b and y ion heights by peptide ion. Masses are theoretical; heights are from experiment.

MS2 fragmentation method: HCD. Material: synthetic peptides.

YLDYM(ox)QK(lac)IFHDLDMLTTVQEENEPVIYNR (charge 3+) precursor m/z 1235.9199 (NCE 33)
175.119 32 y1
277.155 16 b2
289.162 27 y2
392.182 34 b3
452.225 81 y3
565.309 39 y4
761.430 100 y6
885.906 29 b13^2+
890.473 28 y7
1004.516 73 y8
1133.559 50 y9
1262.601 69 y10
1390.660 77 y11
1489.728 31 y12

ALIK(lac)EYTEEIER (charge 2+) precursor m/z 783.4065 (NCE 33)
175.119 15 y1
185.128 30 b2
298.213 6 b3
304.162 4 y2
417.246 8 y3
498.329 5 b4
546.288 11 y4
627.371 2 b5
634.804 7 y9^2+
675.331 12 y5
691.346 2 y10^2+
776.378 31 y6
939.442 72 y7
1068.484 100 y8
1268.600 80 y9
1381.685 23 y10

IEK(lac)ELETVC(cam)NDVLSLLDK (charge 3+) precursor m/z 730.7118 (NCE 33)
147.113 23 y1
243.134 28 b2
262.140 54 y2
375.224 42 y3
407.713 6 b6^2+
443.250 68 b3
458.237 4 b7^2+
488.308 25 y4
572.293 71 b4
575.340 84 y5
685.377 32 b5
688.424 100 y6
787.492 44 y7
814.419 24 b6
902.519 46 y8
915.467 23 b7
1014.535 6 b8
1016.562 60 y9

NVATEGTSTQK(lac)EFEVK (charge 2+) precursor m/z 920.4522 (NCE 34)
147.113 35 y1
214.119 39 b2
285.156 29 b3
386.203 32 b4
515.246 100 b5
572.267 31 b6
673.315 26 b7
861.395 13 b9

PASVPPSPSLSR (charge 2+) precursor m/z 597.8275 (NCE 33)
169.097 17 b2
175.119 22 y1
256.129 32 b3
355.198 8 b4
420.732 27 y8^2+
549.303 4 b6
559.320 4 y5
646.352 3 y6
743.405 19 y7
840.457 100 y8
1026.558 10 y10

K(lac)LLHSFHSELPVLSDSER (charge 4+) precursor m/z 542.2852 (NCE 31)
175.119 25 y1
297.130 6 y5^2+
304.162 4 y2
314.207 10 b2
353.672 2 y6^2+
384.533 3 b9^3+
391.194 37 y3
422.228 2 b10^3+
427.292 4 b3
454.579 1 b11^3+
468.259 8 b7^2+
506.221 29 y4
511.775 9 b8^2+
564.350 1 b4
576.296 62 b9^2+
593.253 100 y5
616.312 1 y11^2+
632.838 100 b10^2+
681.364 31 b11^2+
706.337 42 y6
730.898 12 b12^2+
798.451 4 b6
888.470 2 b15^2+
902.458 2 y8
935.510 4 b7
983.505 1 y17^2+
1022.542 1 b8
1264.668 13 b10

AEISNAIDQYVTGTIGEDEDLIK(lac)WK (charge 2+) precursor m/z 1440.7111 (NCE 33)
147.113 25 y1
333.192 52 y2
533.308 100 y3
586.283 86 b6
1003.546 46 y7
1304.637 57 y10
1417.721 35 y11
1676.838 41 y14

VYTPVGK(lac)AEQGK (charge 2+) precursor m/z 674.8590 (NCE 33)
147.113 6 y1
204.134 10 y2
263.139 53 b2
332.193 10 y3
364.187 14 b3
444.743 2 y8^2+
444.745 2 b8^2+
461.235 10 y4
461.239 10 b4
493.269 52 y9^2+
532.273 17 y5
543.793 21 y10^2+
732.389 6 y6
789.410 71 y7
888.479 25 y8
888.483 25 b8
985.531 100 y9
1086.579 29 y10
1249.642 3 y11